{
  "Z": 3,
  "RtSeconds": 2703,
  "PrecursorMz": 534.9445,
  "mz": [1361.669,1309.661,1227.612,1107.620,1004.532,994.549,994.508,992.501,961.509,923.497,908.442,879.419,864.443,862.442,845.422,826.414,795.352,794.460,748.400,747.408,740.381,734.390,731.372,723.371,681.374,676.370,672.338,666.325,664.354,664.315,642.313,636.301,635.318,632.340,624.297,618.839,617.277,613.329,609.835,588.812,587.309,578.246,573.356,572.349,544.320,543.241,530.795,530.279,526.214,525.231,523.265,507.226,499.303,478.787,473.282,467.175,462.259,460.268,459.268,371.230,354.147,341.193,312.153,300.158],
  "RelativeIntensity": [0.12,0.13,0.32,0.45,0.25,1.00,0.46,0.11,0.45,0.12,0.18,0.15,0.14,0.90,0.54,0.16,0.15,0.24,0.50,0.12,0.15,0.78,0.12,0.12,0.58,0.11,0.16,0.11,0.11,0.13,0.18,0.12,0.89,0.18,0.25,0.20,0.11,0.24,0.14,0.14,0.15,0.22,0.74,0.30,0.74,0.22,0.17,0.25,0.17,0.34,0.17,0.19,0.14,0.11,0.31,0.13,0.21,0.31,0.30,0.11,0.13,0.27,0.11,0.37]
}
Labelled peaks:
- 635.318: y5
- 734.390: y6
- 862.442: y7
- 961.509: y8
- 530.795: y9(2+)
- 543.241: b5
- 642.313: b6
- 845.422: y7-17
- 525.231: b5-18
- 526.214: b5-17
- 624.297: b6-18
- 723.371: b7-18
- 300.158: internal DLA
ID: QDLADVVQVC[+71.0371]EGKK
Confidence: fairly confident
Mods: propionamide on C10
Molecular formula: C67H115N19O24S
Calculated mass: 1601.8083 Da
Error: +2.1 ppm
Intensity explained: 31%
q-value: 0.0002
Species: Homo sapiens
Residues whose order the peaks leave open: Q1-D5, C10-K14

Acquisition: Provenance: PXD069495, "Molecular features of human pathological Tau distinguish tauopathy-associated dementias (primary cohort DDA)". Taxon: Homo sapiens. Experimental condition: material: cerebral cortex; clinical group: Alzheimer disease; extract: sarkosyl-insoluble fraction. The sample was digested using trypsin. The data come from timsTOF Pro.